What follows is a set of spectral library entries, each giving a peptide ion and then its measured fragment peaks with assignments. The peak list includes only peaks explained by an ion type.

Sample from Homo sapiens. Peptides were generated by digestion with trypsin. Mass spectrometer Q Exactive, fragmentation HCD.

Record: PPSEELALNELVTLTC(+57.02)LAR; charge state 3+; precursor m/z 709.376
175.117 20 y1
296.195 53 int(LVT-18)
314.205 30 int(LVT)
316.186 40 int(TLT)
357.175 100 int(LNE)
411.190 46 b4
540.224 44 b5
620.320 51 y5
653.304 44 b6
724.348 87 b7
733.402 32 y6
834.443 96 y7
837.431 67 b8
916.485 20 y8-17
933.514 71 y8
951.482 35 b9
1080.515 73 b10
1176.561 21 b11-17
1193.586 20 b11
P(correct): 0.99

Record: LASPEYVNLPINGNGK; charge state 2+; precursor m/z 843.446
129.101 4 y1-18
136.075 9 immonium Y
147.111 3 y1
157.096 5 int(SP-28)
157.133 7 a2
159.076 3 int(AS)
183.148 4 int(LP-28)
185.091 7 int(SP)
185.128 13 b2
199.107 15 int(PE-28)
204.133 6 y2
211.143 4 int(LP)
227.102 35 int(PE)
235.143 5 int(YV-28)
263.137 5 int(YV)
272.159 5 b3
296.124 8 int(SPE-18)
314.133 14 int(SPE)
318.176 4 y3
325.185 9 int(NLP)
375.197 11 y4
377.181 5 int(YVN)
390.164 22 int(PEY)
472.210 7 y5-17
477.193 6 int(SPEY)
489.238 26 y5
496.251 4 int(PINGN)
603.277 6 int(PEYVN)
682.348 22 y7-17
699.375 100 y7
707.873 6 y13^2+
716.361 11 int(PEYVNL)
909.474 7 y9-17
926.501 35 y9
1025.572 21 y10
1188.638 22 y11
1317.683 5 y12
1318.682 5 y12 13C
P(correct): 0.99

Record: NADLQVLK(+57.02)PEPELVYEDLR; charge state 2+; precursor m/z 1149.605
175.119 14 y1
186.087 14 b2
242.148 5 int(LQ)
288.202 26 y2
301.112 14 b3
341.218 6 int(LQV)
357.176 6 int(DLQ)
403.229 4 y3
414.196 14 b4
542.259 12 b5
624.300 8 b6-17
641.325 15 b6
754.413 4 b7
907.487 4 y7
1133.580 16 y9
1245.602 4 y10-17
1262.610 4 y10
1359.676 100 y11
1487.757 6 b13-17
1544.804 16 y12
1657.878 14 y13
1756.945 5 y14
P(correct): 0.90